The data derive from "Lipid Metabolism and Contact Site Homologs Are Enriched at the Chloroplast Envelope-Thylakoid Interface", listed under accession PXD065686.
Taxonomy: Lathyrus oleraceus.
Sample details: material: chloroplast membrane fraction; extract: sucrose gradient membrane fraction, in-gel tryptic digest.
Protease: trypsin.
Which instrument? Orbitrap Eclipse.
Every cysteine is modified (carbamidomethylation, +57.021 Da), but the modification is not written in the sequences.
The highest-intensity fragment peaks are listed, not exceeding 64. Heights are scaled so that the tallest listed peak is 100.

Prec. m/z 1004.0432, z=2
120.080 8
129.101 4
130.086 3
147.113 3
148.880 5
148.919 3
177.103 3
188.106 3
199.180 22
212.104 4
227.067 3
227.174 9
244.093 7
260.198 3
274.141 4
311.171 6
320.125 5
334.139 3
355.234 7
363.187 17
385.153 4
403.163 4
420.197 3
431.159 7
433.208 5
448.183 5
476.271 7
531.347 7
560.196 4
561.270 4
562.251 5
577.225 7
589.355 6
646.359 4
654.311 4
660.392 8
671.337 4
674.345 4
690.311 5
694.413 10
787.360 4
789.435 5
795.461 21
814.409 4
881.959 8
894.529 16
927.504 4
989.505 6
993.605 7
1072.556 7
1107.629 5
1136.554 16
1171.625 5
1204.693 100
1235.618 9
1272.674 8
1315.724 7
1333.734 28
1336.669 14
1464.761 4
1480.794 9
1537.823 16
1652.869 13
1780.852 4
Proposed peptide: LIQDGFEPNVVTYGTILK
Confidence: 0.99
Formula: C93H147N21O28
Calculated mass: 2006.0724 Da
Matched intensity: 63%
Bond coverage: 14 of 17
Stretches of unproven order: G14-I16
Identified fragments:
imm(F)	120.080
y1-H2O	129.101
y1-NH3	130.086
y1	147.113
a2	199.180
int(PN)	212.104
b2	227.174
int(QD)	244.093
y2	260.198
int(PNV)	311.171
int(DGF)	320.125
int(GFE)	334.139
b3	355.234
int(QDGF)	448.183
y5	531.347
a6	646.359
b6	674.345
y6	694.413
y7	795.461
y16-H2O^2	881.959
y8	894.529
y9	993.605
y10	1107.629
y11	1204.693
y12-H2O	1315.724
y12	1333.734
y13	1480.794
y14	1537.823
y15	1652.869
Further peaks fit a co-eluting peptide: LLDSNQTVM(+15.99)EAEALISEK/2 at m/z 1004.00, with y3 363.187, y4 476.271, y5 589.355, y6 660.392, b6 671.337, y7 789.435, y10 1136.554, y11 1235.618, y12 1336.669